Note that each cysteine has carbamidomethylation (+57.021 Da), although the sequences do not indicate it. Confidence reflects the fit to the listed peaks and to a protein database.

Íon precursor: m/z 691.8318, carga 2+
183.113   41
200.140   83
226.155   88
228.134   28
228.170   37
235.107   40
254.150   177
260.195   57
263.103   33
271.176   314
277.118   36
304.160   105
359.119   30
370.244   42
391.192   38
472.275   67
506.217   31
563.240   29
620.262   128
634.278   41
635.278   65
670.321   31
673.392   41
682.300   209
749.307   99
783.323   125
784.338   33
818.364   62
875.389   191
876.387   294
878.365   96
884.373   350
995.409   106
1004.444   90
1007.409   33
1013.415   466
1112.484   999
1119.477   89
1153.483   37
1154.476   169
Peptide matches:
- (carb)-VKVETYNDESR [95%]
Modified residues: carbamylation on the N-terminus; Molecular formula: C57H91N17O23; Bond coverage: 7 of 10; Protein match: Replication protein A 70 kDa DNA-binding subunit (RPA1, P27694); Species: Homo sapiens; Order not shown by the fragments: V1-K2, E9-R11
Peak assignments: 391.192 is y3 | 506.217 is y4 | 620.262 is y5 | 783.323 is y6 | 884.373 is y7 | 1013.415 is y8 | 1112.484 is y9 | 271.176 is b2 | 370.244 is b3 | 995.409 is y8-H2O | 254.150 is b2-NH3 | 228.170 is int(KV) | 359.119 is int(NDE)

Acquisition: The biological material was derived from Homo sapiens. Recorded for this sample: run type: fraction series; material: cell lysate tryptic digest; method: 2D SCX-RP UHPLC-MS/MS, long gradients; fraction: SCX 10 mM salt step. Enzyme used for proteolysis: trypsin. Spectra were acquired by HCD fragmentation.